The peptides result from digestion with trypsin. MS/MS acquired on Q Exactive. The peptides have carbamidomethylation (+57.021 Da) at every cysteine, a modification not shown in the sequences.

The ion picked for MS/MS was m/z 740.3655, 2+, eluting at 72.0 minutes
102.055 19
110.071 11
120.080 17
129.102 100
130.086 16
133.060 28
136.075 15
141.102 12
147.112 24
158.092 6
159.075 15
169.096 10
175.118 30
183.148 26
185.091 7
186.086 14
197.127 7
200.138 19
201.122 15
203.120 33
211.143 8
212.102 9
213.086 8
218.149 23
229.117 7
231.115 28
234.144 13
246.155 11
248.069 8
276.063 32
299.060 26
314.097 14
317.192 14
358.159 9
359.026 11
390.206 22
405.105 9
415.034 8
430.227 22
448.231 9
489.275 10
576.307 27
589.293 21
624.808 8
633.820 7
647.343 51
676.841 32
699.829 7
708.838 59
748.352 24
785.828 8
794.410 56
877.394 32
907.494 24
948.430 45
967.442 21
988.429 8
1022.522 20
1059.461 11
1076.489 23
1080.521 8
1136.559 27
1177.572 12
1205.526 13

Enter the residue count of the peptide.
The peptide is 14 residues long.

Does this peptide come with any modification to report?
The answer is no.

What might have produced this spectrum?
{"GTGQNDLFASVSQR": 0.99}

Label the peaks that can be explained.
[(175.118, "y1+"), (390.206, "y3+"), (489.275, "y4+"), (576.307, "y5+"), (647.343, "y6+"), (794.410, "y7+"), (907.494, "y8+"), (1022.522, "y9+"), (1136.559, "y10+"), (159.075, "b2+"), (158.092, "y1-NH3+"), (120.080, "F immonium")]

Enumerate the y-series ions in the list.
y1, y3, y4, y5, y6, y7, y8, y9 and y10.